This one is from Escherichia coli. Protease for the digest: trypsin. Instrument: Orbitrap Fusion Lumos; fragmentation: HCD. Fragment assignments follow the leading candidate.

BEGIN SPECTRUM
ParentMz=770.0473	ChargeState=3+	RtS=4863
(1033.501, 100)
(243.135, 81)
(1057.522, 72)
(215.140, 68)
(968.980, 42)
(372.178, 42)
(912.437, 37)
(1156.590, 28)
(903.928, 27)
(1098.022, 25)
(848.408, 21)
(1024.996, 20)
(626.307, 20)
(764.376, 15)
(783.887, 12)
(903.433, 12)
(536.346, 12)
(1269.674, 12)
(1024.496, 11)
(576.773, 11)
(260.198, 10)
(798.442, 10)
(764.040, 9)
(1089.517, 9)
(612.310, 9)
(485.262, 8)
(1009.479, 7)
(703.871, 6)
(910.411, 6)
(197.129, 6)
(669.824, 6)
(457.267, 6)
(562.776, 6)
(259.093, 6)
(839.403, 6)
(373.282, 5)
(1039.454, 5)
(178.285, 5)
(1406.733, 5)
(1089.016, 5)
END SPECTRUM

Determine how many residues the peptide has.
Residues: 19.

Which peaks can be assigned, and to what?
260.198 y2 +LK | 373.282 y3 +L | 536.346 y4 +Y | 798.442 y6 +FD | 1057.522 y9 +SGD | 1156.590 y10 +V | 1269.674 y11 +L | 1406.733 y12 +H | 703.871 y12++ | 783.887 y13++ +C[Carbamidomethyl] | 848.408 y14++ +E | 912.437 y15++ +Q | 968.980 y16++ +I | 1033.501 y17++ +E | 1098.022 y18++ +E | 243.135 b2 +LE | 372.178 b3 +E | 485.262 b4 +I | 1039.454 b8 | 576.773 b9++ +L | 626.307 b10++ +V | 669.824 b11++ +S | 839.403 y14-H2O++ | 903.433 y15-H2O++ | 903.928 y15-NH3++ | 1024.496 y17-H2O++ | 1024.996 y17-NH3++ | 1089.016 y18-H2O++ | 1089.517 y18-NH3++ | 215.140 a2 | 457.267 a4 | 764.040 prec-H2O+++ | 764.376 prec-NH3+++ | 259.093 internal EE

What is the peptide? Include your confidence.
LEEIQEC[Carbamidomethyl]HLVSGDFDYLLK
Confidence in the match: 0.99

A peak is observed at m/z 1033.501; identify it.
The signal at m/z 1033.501 corresponds to y17++, namely the last 17 residues (EIQECHLVSGDFDYLLK), charge 2+.

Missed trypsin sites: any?
Zero.

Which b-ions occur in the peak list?
b2, b3, b4, b8, b9, b10 and b11.

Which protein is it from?
Leucine-responsive regulatory protein (lrp, P0ACJ2), residues 100 to 118.